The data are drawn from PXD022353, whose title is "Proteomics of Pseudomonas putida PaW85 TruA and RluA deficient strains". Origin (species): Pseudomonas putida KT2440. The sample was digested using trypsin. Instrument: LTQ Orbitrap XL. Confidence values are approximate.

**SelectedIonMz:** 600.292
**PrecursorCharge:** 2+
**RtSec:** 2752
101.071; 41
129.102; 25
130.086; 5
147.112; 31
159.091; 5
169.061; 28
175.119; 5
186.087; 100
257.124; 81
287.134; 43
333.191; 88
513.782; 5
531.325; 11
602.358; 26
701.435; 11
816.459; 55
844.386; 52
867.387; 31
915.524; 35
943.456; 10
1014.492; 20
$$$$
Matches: {"GQAVGHTTDWK": 0.99}
Intensity explained: 73%
Backbone bonds with an ion: 5 of 10
Precursor neutral mass: 1198.569 Da
Identified fragments: {"Q immonium": 101.071, "y1-H2O": 129.102, "y1-NH3": 130.086, "y1": 147.112, "W immonium": 159.091, "b2-NH3": 169.061, "b2": 186.087, "b3": 257.124, "y2": 333.191, "y7": 844.386, "b9": 867.387, "y8": 943.456, "y9": 1014.492}